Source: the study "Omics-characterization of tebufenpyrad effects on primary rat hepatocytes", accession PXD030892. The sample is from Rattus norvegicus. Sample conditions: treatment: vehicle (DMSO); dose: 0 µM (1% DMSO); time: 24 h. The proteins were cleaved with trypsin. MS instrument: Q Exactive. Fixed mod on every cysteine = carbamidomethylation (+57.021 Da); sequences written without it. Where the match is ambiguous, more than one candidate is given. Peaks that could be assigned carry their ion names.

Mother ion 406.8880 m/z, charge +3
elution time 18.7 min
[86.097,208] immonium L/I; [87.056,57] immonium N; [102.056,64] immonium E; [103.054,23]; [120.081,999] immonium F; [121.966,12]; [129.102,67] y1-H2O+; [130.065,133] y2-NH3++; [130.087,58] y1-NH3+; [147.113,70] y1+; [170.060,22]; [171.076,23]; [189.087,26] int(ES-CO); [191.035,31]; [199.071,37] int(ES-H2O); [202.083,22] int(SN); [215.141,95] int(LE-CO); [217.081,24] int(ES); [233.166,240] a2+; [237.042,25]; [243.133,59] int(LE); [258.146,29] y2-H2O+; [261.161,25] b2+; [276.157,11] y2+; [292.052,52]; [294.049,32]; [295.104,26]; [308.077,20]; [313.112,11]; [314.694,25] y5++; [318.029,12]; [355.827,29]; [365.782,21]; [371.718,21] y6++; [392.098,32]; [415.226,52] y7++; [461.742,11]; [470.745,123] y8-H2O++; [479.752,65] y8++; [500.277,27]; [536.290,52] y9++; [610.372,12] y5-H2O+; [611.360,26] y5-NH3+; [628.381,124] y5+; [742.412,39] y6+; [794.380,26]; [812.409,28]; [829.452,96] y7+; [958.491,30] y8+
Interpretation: FLESNPRVEK
Assignment confidence: 0.99
Modified residues: none; Elemental formula: C54H87N15O17; Theoretical neutral mass: 1217.6404 Da; Precursor error: +1.4 ppm; Share of listed intensity explained: 86%; Bond coverage: 7 of 9; Taxon: Rattus norvegicus